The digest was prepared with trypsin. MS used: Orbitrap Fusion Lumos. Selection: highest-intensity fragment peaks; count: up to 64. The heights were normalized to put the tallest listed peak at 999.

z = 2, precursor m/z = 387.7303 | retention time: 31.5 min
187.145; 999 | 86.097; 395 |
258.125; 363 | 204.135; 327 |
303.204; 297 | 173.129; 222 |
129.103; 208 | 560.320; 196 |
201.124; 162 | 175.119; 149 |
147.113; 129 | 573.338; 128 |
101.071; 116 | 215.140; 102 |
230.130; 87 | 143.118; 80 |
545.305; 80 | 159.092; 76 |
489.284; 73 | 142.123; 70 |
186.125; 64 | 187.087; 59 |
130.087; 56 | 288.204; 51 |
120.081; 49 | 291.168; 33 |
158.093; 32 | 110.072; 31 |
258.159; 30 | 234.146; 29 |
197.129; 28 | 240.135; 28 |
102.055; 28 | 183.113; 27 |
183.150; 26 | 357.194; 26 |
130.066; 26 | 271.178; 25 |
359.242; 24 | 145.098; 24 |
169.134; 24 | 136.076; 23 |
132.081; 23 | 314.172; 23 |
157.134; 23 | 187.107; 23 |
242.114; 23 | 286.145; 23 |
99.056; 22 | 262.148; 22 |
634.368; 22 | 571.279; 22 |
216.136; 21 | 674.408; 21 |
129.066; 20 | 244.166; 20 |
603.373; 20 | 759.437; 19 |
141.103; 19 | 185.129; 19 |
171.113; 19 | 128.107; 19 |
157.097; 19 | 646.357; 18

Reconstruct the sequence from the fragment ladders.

With m/z 387.7303 and charge 2+, the precursor has a neutral mass of 773.446 Da.

Here is the y series, read from the C-terminus and starting from water plus a proton (19.018):
y1 147.113: +128.095 = K
y2 204.135: +57.022 = G
y3 303.204: +99.069 = V
y4 489.284: +186.080 = W
y5 560.320: +71.036 = A
End of the y ladder to MH+: 214.13 = a gap that fits L/I + T (order open)

From these steps alone: <gap 214.13>AWVGK.

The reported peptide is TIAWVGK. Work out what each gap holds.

214.13: TI, 214.132 by calculation
Its calculated mass is 773.444 Da, and the precursor gives 773.446.

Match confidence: 99%
Matched peaks:
m/z 187.145: a2
m/z 86.097: imm L/I
m/z 258.125: internal AW
m/z 204.135: y2
m/z 303.204: y3
m/z 129.103: y1-H2O
m/z 560.320: y5
m/z 147.113: y1
m/z 215.140: b2
m/z 230.130: internal AW-CO
m/z 159.092: imm W
m/z 489.284: y4
m/z 186.125: y2-H2O
m/z 130.087: y1-NH3
m/z 197.129: b2-H2O
m/z 357.194: internal AWV
m/z 157.134: internal IA-CO
m/z 187.107: y2-NH3
m/z 185.129: internal IA
m/z 157.097: internal VG